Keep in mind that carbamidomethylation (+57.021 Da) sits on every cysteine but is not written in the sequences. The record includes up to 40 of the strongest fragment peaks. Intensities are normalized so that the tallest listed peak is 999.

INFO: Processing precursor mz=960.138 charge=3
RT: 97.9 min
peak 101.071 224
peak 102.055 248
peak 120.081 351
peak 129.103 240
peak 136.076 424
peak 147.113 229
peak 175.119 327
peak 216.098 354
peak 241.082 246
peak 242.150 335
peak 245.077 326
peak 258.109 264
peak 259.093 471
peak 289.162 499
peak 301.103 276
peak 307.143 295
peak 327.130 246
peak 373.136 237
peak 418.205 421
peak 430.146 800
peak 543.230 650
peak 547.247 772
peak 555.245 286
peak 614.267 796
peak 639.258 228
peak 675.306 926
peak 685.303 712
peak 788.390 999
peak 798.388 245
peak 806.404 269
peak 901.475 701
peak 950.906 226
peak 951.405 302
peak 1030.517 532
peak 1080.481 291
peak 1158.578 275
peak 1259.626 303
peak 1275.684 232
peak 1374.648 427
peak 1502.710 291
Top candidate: (carb)-LTKDFSALESQLQDTQELLQEENR
Confidence: firm, 98%
Backbone bonds with an ion: 13 of 23; Organism: Homo sapiens; Neutral mass: 2877.392 Da
Assigned peaks: immonium Q = 101.07, immonium E = 102.06, immonium F = 120.08, a_1 = 129.10, y_1 = 175.12, SQ internal = 216.10, EE-H2O internal = 241.08, QL internal = 242.15, QE internal = 258.11, EE internal = 259.09, y_2 = 289.16, EEN internal = 373.14, y_3 = 418.21, y_4 = 547.25, y_5 = 675.31, y_6 = 788.39, b_7 = 806.40, y_7 = 901.48, y_8 = 1030.52, y_9 = 1158.58, y_10 = 1259.63, y_11 = 1374.65, y_12 = 1502.71

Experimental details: The sample under study is from Homo sapiens. Experimental condition: material: kidney tissue; method: LC-MS/MS, Q Exactive HF. The protein sample was treated with trypsin for digestion. The peptide ions were fragmented by HCD.